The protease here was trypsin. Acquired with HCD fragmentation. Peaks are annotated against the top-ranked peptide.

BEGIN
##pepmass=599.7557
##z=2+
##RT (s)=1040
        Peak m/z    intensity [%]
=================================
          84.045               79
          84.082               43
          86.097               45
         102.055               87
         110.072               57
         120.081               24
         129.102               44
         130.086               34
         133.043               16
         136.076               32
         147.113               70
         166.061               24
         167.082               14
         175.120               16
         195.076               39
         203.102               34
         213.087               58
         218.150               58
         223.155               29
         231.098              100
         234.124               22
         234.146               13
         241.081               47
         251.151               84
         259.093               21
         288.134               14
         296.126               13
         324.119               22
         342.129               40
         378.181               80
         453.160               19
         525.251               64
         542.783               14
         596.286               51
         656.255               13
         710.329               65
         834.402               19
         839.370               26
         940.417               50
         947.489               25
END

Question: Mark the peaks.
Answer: 147.11 -> y(1); 218.15 -> y(2); 378.18 -> y(3); 525.25 -> y(4); 596.29 -> y(5); 710.33 -> y(6); 839.37 -> y(7); 940.42 -> y(8); 259.09 -> b(2); 129.10 -> y(1)-18; 130.09 -> y(1)-17; 241.08 -> b(2)-18; 342.13 -> b(3)-18; 656.26 -> b(6)-18; 102.06 -> a(1); 231.10 -> a(2); 84.05 -> E-18 immonium; 84.08 -> K-17 immonium; 120.08 -> F immonium; 133.04 -> C(cam) immonium

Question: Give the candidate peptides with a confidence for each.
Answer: EETENAFC[Carbamidomethyl]AK
Est. probability: 99%